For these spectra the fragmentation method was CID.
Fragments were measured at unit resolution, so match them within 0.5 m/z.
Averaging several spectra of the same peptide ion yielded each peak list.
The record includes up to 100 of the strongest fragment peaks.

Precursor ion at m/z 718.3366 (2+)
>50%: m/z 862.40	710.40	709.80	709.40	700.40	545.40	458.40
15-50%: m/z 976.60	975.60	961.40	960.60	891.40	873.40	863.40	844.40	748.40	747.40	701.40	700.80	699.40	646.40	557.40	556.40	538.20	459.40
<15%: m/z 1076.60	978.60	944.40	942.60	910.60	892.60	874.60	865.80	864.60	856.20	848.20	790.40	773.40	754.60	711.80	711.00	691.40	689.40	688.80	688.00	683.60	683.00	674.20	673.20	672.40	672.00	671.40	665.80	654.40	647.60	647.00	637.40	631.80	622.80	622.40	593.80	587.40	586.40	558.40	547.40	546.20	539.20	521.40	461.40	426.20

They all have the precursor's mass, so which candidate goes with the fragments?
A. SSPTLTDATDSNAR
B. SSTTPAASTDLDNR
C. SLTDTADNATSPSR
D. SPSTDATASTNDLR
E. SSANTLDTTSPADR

Best fit: E
Compare the matched b and y ions: 5 for A, 3 for B, 2 for C, 0 for D and 14 for E.

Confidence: 0.99
Annotation:
- y4+, 458.40
- y5+ +S, 545.40
- y6+ +T, 646.40
- y7+ +T, 747.40
- y8+ +D, 862.40
- y9+ +L, 975.60
- y10+ +T, 1076.60
- b5+, 461.40
- b7+ +LD, 689.40
- b8+ +T, 790.40
- b9+ +T, 891.40
- b10+ +S, 978.60
- b6-H2O+, 556.40
- b7-H2O+, 671.40
- b7-NH3+, 672.40
- b8-NH3+, 773.40
- b9-H2O+, 873.40
- b10-H2O+, 960.60
- precursor-H2O++, 709.80
- y4+ iso1, 459.40
- y8+ iso1, 863.40
- b9+ iso1, 892.60
- b10-H2O+ iso1, 961.40
- y9+ iso1, 976.60